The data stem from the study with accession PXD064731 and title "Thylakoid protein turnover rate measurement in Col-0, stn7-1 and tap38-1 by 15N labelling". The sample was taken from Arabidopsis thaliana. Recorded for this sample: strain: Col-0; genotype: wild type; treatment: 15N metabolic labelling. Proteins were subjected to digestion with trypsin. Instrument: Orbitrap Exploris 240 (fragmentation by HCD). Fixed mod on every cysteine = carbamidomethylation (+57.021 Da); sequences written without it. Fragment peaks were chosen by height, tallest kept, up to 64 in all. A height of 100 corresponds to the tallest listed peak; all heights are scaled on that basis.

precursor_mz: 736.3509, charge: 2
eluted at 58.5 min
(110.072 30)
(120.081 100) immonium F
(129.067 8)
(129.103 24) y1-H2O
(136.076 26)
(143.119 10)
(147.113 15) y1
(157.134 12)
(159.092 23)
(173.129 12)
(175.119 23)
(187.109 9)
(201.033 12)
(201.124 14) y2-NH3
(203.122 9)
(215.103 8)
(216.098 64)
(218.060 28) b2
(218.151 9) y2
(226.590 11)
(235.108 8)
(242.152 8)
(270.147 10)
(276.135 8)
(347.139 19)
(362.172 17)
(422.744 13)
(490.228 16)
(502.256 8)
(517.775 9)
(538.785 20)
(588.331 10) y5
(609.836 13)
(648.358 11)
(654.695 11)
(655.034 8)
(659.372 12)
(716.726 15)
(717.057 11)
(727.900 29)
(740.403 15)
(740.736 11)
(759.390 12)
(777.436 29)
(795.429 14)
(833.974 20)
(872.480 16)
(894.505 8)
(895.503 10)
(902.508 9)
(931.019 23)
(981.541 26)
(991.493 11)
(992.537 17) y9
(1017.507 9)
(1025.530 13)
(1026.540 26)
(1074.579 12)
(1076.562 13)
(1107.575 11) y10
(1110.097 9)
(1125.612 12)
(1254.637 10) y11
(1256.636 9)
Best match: GCFDGSLFEQIAK
Estimated confidence: 99%
PTMs: only the fixed ones
Elemental formula: C65H98N16O21S
Theoretical neutral mass: 1470.6813 Da
Error: +4.0 ppm
Explained intensity: 23%
Protein match: Probable peroxygenase 3 (PXG3, O22788)
Species: Arabidopsis thaliana
Neutral mass: 1470.687 Da
Order not fixed by the main ion series: G1-C2, G5-F8, E9-I11
Likely interfering peptide: TNMVMVFGEITTK, charge 2, m/z 735.88; its peaks: 216.098 b2, 347.139 b3, 648.358 y6, 795.429 y7, 1025.530 y9